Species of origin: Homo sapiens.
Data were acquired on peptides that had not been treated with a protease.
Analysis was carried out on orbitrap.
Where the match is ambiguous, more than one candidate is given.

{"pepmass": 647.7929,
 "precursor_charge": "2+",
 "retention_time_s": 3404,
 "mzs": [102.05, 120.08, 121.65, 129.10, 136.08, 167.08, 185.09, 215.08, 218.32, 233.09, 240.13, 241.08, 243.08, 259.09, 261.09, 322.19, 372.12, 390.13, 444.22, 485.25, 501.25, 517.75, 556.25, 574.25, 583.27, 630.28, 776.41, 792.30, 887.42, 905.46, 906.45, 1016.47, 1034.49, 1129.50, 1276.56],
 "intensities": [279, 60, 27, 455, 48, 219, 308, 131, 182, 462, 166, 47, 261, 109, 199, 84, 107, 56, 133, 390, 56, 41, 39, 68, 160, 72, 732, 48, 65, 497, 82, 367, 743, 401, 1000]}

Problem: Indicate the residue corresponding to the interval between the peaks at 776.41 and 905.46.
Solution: A difference of 129.05 is observed; it matches glutamate (E), residue mass 129.04.

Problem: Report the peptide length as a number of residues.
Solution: The peptide has 9 residues.

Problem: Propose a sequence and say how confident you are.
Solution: EMEEKYYRF - confident, 99%

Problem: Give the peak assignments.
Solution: 102.05 a1, 120.08 imm. F, 136.08 imm. Y, 233.09 a2, 241.08 internal EE-H2O, 243.08 b2-H2O, 259.09 internal EE, 261.09 b2, 322.19 y2, 372.12 b3-H2O, 390.13 b3, 444.22 y6-H2O²⁺, 485.25 y3, 517.75 y7²⁺, 556.25 b8-H2O²⁺, 583.27 y8²⁺, 776.41 y5, 905.46 y6, 1016.47 y7-H2O, 1034.49 y7, 1129.50 b8

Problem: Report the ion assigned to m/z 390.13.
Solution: For m/z 390.13, the assignment is b3: the first 3 residues (EME), charge 1+.

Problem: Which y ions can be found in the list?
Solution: y2, y3, y5, y6, y7 and y8.